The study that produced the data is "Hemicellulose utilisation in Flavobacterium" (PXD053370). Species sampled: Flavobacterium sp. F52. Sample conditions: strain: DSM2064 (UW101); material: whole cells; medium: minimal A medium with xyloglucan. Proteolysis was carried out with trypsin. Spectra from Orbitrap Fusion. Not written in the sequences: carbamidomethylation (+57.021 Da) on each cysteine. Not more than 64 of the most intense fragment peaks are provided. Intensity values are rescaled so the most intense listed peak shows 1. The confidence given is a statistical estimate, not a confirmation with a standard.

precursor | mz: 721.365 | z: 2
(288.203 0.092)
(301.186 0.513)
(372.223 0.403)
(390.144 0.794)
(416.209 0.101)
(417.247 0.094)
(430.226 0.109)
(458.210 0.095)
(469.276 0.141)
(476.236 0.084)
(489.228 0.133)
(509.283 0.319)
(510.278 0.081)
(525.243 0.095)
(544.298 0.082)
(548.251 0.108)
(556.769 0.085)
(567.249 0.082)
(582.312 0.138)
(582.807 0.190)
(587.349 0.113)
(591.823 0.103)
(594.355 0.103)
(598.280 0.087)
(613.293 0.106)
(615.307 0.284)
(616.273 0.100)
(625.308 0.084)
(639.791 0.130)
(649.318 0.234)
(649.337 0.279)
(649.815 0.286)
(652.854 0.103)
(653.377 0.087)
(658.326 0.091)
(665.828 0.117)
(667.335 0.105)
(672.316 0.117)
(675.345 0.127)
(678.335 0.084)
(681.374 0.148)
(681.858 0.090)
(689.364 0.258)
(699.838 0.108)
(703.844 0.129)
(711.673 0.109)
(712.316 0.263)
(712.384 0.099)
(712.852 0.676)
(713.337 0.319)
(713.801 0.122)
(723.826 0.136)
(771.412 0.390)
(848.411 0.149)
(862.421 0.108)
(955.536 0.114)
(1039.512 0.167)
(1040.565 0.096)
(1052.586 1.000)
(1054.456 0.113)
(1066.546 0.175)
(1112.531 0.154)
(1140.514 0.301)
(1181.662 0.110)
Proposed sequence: M[+15.9949]NQPLAYVHPGAK [probable]
Mods: oxidation on M1
Monoisotopic mass: 1440.7184 Da
Bond coverage: 5 of 12
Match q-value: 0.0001
Precursor neutral mass: 1440.715 Da
Residues the ladder does not order: M1-Q3, L5-A6, Y7-V8, P10-K13
Marked peaks: 372.223 = y4, 390.144 = b3, 509.283 = y5, 582.312 = y11-NH3++, 681.374 = internal PLAYVH, 689.364 = precursor-CH4SO++, 712.852 = precursor-NH3++, 771.412 = y7, 955.536 = y9, 1052.586 = y10